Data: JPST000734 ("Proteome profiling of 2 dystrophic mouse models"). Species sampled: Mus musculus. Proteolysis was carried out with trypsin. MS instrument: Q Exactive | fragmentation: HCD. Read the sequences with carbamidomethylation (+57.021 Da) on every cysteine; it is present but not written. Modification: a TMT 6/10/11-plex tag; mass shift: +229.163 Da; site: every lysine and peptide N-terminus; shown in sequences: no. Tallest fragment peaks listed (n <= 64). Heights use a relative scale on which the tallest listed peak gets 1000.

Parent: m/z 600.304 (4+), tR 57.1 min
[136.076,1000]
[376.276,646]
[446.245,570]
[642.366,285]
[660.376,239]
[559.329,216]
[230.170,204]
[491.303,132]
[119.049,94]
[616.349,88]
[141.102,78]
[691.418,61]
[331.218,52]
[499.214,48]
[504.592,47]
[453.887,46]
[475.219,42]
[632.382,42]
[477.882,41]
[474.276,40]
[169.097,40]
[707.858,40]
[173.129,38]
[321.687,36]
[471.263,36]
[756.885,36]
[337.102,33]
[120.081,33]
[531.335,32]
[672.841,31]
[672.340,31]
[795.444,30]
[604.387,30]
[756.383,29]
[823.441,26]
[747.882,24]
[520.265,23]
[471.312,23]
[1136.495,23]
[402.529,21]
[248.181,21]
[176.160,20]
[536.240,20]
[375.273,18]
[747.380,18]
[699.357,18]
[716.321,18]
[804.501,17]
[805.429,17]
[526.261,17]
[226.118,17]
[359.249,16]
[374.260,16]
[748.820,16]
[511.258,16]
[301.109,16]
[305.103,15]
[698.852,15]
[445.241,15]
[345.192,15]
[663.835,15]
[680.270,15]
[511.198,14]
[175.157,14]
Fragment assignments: y1 +K at 376.276; y2 +D at 491.303; y3 +I at 604.387; y4 +S at 691.418; y5 +I at 804.501; b1 +T at 331.218; b2 +D at 446.245; b3 +I at 559.329; b4 +T at 660.376; b5 +Y at 823.441; y1-NH3 at 359.249; y2-NH3 at 474.276; y7-NH3++ at 520.265; b4-H2O at 642.366; b5-H2O at 805.429; a3 at 531.335; a4 at 632.382; a5 at 795.444; int. PA-CO at 141.102; int. PA at 169.097; int. PAG at 226.118; immonium F at 120.081; immonium Y at 136.076; intact tag at 230.170
Proposed sequence: TDITYPAGFM[+15.9949]DVISIDK and a calcium ion in place of two protons (+37.947 Da), position not fixed by the fragments (confidence 0.75); or TDITYP[+15.9949]AGFMDVISIDK and a calcium ion in place of two protons (+37.947 Da), position not fixed by the fragments (confidence 0.15)
Localization is not certain.
Taxon: Mus musculus
Precursor neutral mass: 2397.187 Da